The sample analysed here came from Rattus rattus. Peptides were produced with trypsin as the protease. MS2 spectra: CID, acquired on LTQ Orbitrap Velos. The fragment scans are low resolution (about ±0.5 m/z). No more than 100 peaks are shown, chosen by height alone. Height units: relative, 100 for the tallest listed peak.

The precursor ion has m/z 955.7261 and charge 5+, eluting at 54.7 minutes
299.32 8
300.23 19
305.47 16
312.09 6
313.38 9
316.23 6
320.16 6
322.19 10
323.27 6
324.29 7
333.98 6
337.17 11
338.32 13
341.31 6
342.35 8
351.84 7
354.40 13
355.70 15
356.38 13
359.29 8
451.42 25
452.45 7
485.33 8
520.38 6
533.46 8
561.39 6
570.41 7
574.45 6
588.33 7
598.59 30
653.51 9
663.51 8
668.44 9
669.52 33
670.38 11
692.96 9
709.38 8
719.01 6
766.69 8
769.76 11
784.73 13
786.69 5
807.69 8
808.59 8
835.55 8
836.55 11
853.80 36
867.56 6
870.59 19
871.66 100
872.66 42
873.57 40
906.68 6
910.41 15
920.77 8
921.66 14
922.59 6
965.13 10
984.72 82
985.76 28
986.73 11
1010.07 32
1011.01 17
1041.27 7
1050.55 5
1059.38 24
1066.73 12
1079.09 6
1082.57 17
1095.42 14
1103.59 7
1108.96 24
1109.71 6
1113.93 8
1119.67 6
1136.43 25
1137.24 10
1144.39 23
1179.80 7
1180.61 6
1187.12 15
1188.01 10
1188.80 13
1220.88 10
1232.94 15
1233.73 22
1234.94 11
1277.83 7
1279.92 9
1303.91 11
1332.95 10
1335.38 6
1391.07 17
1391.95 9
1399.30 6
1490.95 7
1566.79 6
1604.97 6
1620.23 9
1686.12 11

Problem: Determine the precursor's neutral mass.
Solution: 4773.594 Da, i.e. (m/z − 1.00728) × 5.

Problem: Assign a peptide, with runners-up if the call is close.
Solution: [+304.2054]-QSK[+304.2054]PVTTPEEIAQVATISANGDK[+304.2054]DIGNIISDAM[+15.9949]K[+304.2054] (99%)

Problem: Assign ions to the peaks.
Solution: y1 451.42; y1 isotope 452.45; b2 520.38; y2 598.59; y3 669.52; y3 isotope 670.38; y4 784.73; b10²⁺ 853.80; y5 871.66; y5 isotope 872.66; b11²⁺ 910.41; y6 984.72; y6 isotope 985.76; b13²⁺ 1010.07; b14²⁺ 1059.38; y17²⁺ 1187.12; b6-NH3 1232.94; b7-H2O 1332.95